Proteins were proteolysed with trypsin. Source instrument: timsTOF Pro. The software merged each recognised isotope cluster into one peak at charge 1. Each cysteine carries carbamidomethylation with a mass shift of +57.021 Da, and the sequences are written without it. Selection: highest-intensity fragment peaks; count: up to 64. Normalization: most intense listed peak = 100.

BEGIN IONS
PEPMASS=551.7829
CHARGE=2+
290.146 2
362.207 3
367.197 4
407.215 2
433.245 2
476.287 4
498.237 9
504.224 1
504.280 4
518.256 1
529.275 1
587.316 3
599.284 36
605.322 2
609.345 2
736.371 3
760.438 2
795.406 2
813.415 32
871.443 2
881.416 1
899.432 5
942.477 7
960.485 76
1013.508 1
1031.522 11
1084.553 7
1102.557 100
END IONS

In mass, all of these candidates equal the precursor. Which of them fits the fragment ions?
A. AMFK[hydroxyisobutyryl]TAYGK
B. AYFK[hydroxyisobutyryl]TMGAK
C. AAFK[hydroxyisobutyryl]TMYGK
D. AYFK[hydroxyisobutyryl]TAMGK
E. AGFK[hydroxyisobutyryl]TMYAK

Pick C, AAFK[hydroxyisobutyryl]TMYGK. The b and y ion matches total 4 for A, 1 for B, 12 for C, 2 for D and 1 for E.

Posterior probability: 90%
Peak annotations: b3 at 290.146, internal FK[hydroxyisobutyryl] at 362.207, y3 at 367.197, y6++ at 407.215, internal AFK[hydroxyisobutyryl] at 433.245, a4 at 476.287, y4 at 498.237, b4 at 504.280, b5-H2O at 587.316, y5 at 599.284, b5 at 605.322, b6 at 736.371, y6-H2O at 795.406, y6 at 813.415, b7-H2O at 881.416, b7 at 899.432, y7-H2O at 942.477, y7 at 960.485, y8-H2O at 1013.508, y8 at 1031.522, prec at 1102.557